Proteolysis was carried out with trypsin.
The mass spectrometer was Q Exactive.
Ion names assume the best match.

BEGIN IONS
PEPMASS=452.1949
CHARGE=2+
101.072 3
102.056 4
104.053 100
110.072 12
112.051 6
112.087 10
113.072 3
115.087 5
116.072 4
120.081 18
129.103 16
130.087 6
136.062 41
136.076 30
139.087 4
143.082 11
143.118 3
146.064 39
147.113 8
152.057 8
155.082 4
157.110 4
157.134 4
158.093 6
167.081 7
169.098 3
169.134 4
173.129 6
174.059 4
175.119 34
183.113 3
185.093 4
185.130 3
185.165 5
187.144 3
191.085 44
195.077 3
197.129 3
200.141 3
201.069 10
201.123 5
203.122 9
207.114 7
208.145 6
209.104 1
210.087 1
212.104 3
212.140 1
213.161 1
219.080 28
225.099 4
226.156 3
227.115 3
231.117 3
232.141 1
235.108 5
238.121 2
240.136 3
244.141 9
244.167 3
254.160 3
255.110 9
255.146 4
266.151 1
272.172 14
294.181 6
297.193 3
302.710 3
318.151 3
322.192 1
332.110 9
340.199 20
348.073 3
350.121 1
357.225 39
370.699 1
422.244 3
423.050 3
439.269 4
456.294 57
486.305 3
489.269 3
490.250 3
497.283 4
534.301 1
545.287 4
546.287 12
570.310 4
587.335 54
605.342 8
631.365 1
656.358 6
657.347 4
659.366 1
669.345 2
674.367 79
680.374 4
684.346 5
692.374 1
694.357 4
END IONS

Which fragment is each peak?
y1 at 175.119 | b2 at 219.080 | b3 at 350.121 | y1-H2O at 157.110 | y1-NH3 at 158.093 | y2-H3PO4 at 244.141 | y3-H3PO4 at 357.225 | y4-H3PO4 at 456.294 | y5-H3PO4 at 587.335 | y6-H3PO4 at 674.367 | b2-H2O at 201.069 | b3-H2O at 332.110 | a2 at 191.085 | internal VL-CO at 185.165 | internal MV-CO at 203.122 | internal VL at 213.161 | internal MV at 231.117 | internal SMV at 318.151 | imm M at 104.053 | imm R-NH3 at 112.087

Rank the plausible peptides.
1. MSMVLS(+79.97)R	99%

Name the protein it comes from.
DUF7603 domain-containing protein (NCU02049, Q7SF29), residues 854 to 860.

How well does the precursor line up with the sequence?
The calculated m/z is 452.1950, so the error is -0.3 ppm.

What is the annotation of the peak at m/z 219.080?
The m/z 219.080 peak is b2, meaning the first 2 residues (MS), charge 1+.

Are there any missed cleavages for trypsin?
No site was missed.